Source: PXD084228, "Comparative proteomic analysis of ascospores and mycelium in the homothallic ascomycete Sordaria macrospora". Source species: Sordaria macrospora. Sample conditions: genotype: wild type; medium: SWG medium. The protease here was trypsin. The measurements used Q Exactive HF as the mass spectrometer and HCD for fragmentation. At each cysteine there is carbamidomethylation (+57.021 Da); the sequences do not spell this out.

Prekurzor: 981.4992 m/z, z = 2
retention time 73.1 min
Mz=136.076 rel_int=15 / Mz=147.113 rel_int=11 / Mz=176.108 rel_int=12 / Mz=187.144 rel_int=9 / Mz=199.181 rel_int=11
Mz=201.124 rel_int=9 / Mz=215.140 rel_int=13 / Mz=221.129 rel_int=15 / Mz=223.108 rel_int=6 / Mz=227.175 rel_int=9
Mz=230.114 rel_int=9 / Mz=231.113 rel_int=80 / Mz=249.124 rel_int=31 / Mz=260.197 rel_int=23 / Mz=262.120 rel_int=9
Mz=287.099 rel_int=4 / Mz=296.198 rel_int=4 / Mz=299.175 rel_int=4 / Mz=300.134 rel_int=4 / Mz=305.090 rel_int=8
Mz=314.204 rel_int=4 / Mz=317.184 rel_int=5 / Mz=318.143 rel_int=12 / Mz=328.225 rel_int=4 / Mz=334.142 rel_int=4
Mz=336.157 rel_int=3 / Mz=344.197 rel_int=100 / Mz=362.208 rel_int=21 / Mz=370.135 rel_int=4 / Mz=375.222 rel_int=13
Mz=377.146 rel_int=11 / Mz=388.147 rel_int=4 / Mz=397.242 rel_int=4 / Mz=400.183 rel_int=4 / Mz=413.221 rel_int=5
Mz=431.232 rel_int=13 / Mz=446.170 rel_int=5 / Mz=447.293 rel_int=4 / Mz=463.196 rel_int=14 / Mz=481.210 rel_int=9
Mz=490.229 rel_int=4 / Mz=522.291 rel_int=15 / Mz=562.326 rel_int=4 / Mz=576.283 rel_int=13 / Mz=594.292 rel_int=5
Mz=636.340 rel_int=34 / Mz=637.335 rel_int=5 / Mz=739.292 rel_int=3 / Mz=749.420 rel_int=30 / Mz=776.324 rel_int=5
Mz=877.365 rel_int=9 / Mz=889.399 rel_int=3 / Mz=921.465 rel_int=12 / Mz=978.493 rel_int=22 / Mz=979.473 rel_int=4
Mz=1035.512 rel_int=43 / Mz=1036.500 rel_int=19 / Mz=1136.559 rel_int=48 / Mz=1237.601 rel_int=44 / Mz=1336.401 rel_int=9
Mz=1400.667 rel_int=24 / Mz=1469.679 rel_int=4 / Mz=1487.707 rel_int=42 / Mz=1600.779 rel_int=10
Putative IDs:
1. FTLLSYTTGGGDINFDIK - 99%
Elemental formula: C90H136N20O29 | Monoisotopic mass: 1960.9782 Da | Intensity explained: 78% | Bond coverage: 15 of 17 | Species: Sordaria macrospora | Residues whose order the peaks leave open: F1-T2, G11-D12
Peak identities:
Mz=136.076 rel_int=15 ion=imm(Y) / Mz=147.113 rel_int=11 ion=y1+ / Mz=176.108 rel_int=12 ion=? / Mz=187.144 rel_int=9 ion=int(TL-CO) / Mz=199.181 rel_int=11 ion=int(LL-CO)
Mz=201.124 rel_int=9 ion=int(LS) / Mz=215.140 rel_int=13 ion=int(TL) / Mz=221.129 rel_int=15 ion=a2+ / Mz=223.108 rel_int=6 ion=? / Mz=227.175 rel_int=9 ion=int(LL)
Mz=230.114 rel_int=9 ion=? / Mz=231.113 rel_int=80 ion=b2-H2O+ / Mz=249.124 rel_int=31 ion=b2+ / Mz=260.197 rel_int=23 ion=y2+ / Mz=262.120 rel_int=9 ion=int(NF)
Mz=287.099 rel_int=4 ion=int(GGGD) / Mz=296.198 rel_int=4 ion=? / Mz=299.175 rel_int=4 ion=? / Mz=300.134 rel_int=4 ion=? / Mz=305.090 rel_int=8 ion=?
Mz=314.204 rel_int=4 ion=? / Mz=317.184 rel_int=5 ion=? / Mz=318.143 rel_int=12 ion=? / Mz=328.225 rel_int=4 ion=int(TLL) / Mz=334.142 rel_int=4 ion=?
Mz=336.157 rel_int=3 ion=? / Mz=344.197 rel_int=100 ion=b3-H2O+ / Mz=362.208 rel_int=21 ion=b3+ / Mz=370.135 rel_int=4 ion=? / Mz=375.222 rel_int=13 ion=y3+
Mz=377.146 rel_int=11 ion=int(NFD) / Mz=388.147 rel_int=4 ion=? / Mz=397.242 rel_int=4 ion=? / Mz=400.183 rel_int=4 ion=int(GDIN) / Mz=413.221 rel_int=5 ion=?
Mz=431.232 rel_int=13 ion=? / Mz=446.170 rel_int=5 ion=? / Mz=447.293 rel_int=4 ion=? / Mz=463.196 rel_int=14 ion=? / Mz=481.210 rel_int=9 ion=?
Mz=490.229 rel_int=4 ion=int(DINF) / Mz=522.291 rel_int=15 ion=y4+ / Mz=562.326 rel_int=4 ion=b5+ / Mz=576.283 rel_int=13 ion=? / Mz=594.292 rel_int=5 ion=?
Mz=636.340 rel_int=34 ion=y5+ / Mz=637.335 rel_int=5 ion=? / Mz=739.292 rel_int=3 ion=? / Mz=749.420 rel_int=30 ion=y6+ / Mz=776.324 rel_int=5 ion=?
Mz=877.365 rel_int=9 ion=? / Mz=889.399 rel_int=3 ion=? / Mz=921.465 rel_int=12 ion=y8+ / Mz=978.493 rel_int=22 ion=y9+ / Mz=979.473 rel_int=4 ion=?
Mz=1035.512 rel_int=43 ion=y10+ / Mz=1036.500 rel_int=19 ion=? / Mz=1136.559 rel_int=48 ion=y11+ / Mz=1237.601 rel_int=44 ion=y12+ / Mz=1336.401 rel_int=9 ion=?
Mz=1400.667 rel_int=24 ion=y13+ / Mz=1469.679 rel_int=4 ion=y14-H2O+ / Mz=1487.707 rel_int=42 ion=y14+ / Mz=1600.779 rel_int=10 ion=y15+